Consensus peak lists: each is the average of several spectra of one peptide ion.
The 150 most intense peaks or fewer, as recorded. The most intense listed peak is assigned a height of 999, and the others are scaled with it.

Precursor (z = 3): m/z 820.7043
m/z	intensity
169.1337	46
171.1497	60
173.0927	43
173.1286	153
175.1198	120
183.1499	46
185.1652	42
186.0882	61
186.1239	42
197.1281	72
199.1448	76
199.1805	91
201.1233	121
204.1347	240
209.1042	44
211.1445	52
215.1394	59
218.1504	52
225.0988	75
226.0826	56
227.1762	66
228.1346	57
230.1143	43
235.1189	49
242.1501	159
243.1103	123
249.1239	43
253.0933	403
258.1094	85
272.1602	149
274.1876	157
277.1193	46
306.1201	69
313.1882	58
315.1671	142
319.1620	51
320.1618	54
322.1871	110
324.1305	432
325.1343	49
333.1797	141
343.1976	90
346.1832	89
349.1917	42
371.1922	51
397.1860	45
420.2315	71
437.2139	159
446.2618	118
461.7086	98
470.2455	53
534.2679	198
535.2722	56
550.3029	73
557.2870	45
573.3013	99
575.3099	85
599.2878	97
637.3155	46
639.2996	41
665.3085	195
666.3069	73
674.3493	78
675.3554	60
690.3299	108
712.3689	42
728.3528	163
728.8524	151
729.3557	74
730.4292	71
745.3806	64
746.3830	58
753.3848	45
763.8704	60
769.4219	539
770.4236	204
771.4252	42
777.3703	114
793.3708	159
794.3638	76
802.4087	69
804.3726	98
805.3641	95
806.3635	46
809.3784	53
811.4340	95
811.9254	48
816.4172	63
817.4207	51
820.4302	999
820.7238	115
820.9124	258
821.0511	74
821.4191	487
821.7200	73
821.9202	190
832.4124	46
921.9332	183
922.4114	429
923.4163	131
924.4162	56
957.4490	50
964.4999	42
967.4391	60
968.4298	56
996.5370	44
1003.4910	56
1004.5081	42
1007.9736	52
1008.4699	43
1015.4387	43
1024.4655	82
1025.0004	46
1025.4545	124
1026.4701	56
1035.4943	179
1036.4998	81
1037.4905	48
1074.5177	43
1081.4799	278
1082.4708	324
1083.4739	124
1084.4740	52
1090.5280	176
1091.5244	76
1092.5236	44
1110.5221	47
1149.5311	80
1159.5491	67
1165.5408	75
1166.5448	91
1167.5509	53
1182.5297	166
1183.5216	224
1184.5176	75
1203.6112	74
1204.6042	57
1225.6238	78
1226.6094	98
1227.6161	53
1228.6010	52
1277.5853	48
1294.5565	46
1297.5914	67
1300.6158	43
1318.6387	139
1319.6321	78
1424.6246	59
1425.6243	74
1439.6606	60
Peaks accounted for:
ion	m/z
y2	204.1347
y3	333.1797
y4	446.2618
y5	575.3099
y6	690.3299
y7	805.3641
y8	968.4298
y9	1025.4545
y10	1082.4708
y11	1183.5216
y13	1425.6243
b2	253.0933
b3	324.1305
b5	534.2679
b6	665.3085
b7	793.3708
b7^2	397.1860
b8	922.4114
b8^2	461.7086
b9	1035.4943
b10	1149.5311
b11	1277.5853
b11^2	639.2996
y2-H2O	186.1239
y3-H2O	315.1671
y5-H2O	557.2870
y12-NH3	1294.5565
b3-H2O	306.1201
a2	225.0988
a6	637.3155
internal QEI	371.1922
internal PLMQ	470.2455
internal PLMQE	599.2878
internal PLMQEI	712.3689
b3 isotope	325.1343
b5 isotope	535.2722
b6 isotope	666.3069
b7 isotope	794.3638
y7 isotope	806.3635
b8 isotope	923.4163
b8 2nd isotope	924.4162
y9 isotope	1026.4701
b9 isotope	1036.4998
b9 2nd isotope	1037.4905
y10 isotope	1083.4739
y10 2nd isotope	1084.4740
y11 isotope	1184.5176
ID: DHAPLMQEINQTGGYN[Deamidated]DEIEGK
Probability: 90%
Other contenders: DHAPLMQEINQ[Deamidated]TGGYNDEIEGK 10%
The peaks do not settle the modification site.
PTMs: deamidation on N16 | Calculated monoisotopic mass: 2459.0911 Da | Bond coverage: 18 of 21 | Protein: ATP synthase subunit alpha (atpA, P0ABB0) | Protein's organism: Escherichia coli | Stretches of unproven order: D1-H2, P4-L5, G21-K22

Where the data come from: The sample analysed here came from Escherichia coli. Fragmentation was carried out by HCD.